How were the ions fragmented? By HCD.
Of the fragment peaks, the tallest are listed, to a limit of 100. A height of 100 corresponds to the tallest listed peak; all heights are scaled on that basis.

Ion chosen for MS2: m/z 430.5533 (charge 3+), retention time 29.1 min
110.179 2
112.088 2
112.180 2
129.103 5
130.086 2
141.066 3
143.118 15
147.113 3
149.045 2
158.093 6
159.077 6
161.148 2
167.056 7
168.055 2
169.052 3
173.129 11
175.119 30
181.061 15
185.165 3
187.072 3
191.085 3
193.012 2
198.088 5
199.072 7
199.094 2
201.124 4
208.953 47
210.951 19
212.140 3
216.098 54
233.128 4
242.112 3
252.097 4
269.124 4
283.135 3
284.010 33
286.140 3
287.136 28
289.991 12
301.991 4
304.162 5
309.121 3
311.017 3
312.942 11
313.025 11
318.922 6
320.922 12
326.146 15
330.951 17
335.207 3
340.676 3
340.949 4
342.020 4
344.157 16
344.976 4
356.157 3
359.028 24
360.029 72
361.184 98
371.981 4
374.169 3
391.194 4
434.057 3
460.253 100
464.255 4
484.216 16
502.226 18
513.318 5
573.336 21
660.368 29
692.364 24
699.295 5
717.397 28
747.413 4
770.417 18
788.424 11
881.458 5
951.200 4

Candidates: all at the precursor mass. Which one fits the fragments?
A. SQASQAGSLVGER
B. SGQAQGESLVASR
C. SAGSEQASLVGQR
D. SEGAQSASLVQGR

Candidate A. Matched b and y ions: 12 for A, 2 for B, 3 for C and 1 for D.

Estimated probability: 99%
Marked peaks:
y4 460.253
y3 361.184
b2 216.098
y1 175.119
y6 660.368
y7 717.397
b3 287.136
y5 573.336
y8-18 770.417
b5 502.226
b5-18 484.216
y3-17 344.157
y8 788.424
int SL-28 173.129
b2-17 199.072
int AS 159.077
y1-17 158.093
y2 304.162
b2-18 198.088
int SL 201.124
b3-18 269.124
int VGE 286.140
b4 374.169
b4-18 356.157
int AS-18 141.066
int GE 187.072
immonium R-17 112.088